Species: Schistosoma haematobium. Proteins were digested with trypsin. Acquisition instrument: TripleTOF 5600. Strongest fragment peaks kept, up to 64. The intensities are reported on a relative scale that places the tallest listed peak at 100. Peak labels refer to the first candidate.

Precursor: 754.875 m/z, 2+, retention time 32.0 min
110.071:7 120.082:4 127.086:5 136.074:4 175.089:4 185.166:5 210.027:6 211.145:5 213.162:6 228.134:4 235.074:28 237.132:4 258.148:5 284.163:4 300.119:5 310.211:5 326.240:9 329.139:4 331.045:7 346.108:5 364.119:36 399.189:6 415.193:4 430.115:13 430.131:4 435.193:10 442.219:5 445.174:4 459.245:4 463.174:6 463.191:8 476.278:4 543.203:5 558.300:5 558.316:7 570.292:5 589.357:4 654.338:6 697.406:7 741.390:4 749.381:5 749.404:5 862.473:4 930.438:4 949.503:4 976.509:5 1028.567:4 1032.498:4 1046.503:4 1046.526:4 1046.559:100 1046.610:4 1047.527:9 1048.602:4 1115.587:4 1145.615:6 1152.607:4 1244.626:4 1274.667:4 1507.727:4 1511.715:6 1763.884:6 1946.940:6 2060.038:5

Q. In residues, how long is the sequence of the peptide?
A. The peptide has 13 residues.

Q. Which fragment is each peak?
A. 476.28 -> y(4) | 589.36 -> y(5) | 749.38 -> y(6) | 862.47 -> y(7) | 949.50 -> y(8) | 1046.56 -> y(9) | 1145.62 -> y(10) | 1274.67 -> y(11) | 235.07 -> b(2) | 364.12 -> b(3) | 463.19 -> b(4) | 258.15 -> y(2)-H2O | 459.25 -> y(4)-NH3 | 300.12 -> b(3)-CH4SO | 346.11 -> b(3)-H2O | 399.19 -> b(4)-CH4SO | 445.17 -> b(4)-H2O | 435.19 -> a(4) | 284.16 -> internal-VPS

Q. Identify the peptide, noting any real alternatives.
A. M[Oxidation]SEVPSLC[Carbamidomethyl]LTVEK
ID confidence: 0.99

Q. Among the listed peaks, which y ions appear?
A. y4, y5, y6, y7, y8, y9, y10 and y11.